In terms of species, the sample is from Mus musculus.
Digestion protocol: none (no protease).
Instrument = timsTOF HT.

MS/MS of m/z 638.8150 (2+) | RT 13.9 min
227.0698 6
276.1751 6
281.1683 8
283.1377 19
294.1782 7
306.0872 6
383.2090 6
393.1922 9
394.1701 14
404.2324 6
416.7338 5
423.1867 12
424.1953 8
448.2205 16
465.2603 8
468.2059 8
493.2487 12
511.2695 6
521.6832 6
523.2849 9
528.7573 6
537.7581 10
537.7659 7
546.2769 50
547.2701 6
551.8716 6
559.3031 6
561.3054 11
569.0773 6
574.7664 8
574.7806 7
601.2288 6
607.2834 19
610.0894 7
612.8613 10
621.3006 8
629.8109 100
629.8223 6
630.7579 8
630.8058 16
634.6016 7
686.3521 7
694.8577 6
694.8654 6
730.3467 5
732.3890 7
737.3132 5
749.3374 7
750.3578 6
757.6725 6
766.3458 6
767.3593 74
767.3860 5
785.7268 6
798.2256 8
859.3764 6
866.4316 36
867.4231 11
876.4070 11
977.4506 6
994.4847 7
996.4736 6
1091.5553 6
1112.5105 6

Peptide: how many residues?
11 residues in total.

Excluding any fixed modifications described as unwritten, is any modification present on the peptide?
No, none.

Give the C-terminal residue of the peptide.
Lysine (K).

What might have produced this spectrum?
QGPQVDETQFK
Estimated confidence: near certain
Alternatives: none close

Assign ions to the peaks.
b3+ at 283.1377 | y2+ at 294.1782 | b4-H2O+ at 393.1922 | b4-NH3+ at 394.1701 | y3-H2O+ at 404.2324 | b5-NH3+ at 493.2487 | y4+ at 523.2849 | y9-NH3++ at 537.7581 | y9++ at 546.2769 | y10++ at 574.7806 | b6-H2O+ at 607.2834 | p-H2O++ at 629.8109 | b7-NH3+ at 737.3132 | y6-H2O+ at 749.3374 | y6+ at 767.3593 | y7+ at 866.4316 | y8-NH3+ at 977.4506 | y8+ at 994.4847 | y9+ at 1091.5553 | b10-H2O+ at 1112.5105

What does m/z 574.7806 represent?
Peak m/z 574.7806 -> y10++: the last 10 residues (GPQVDETQFK), charge 2+.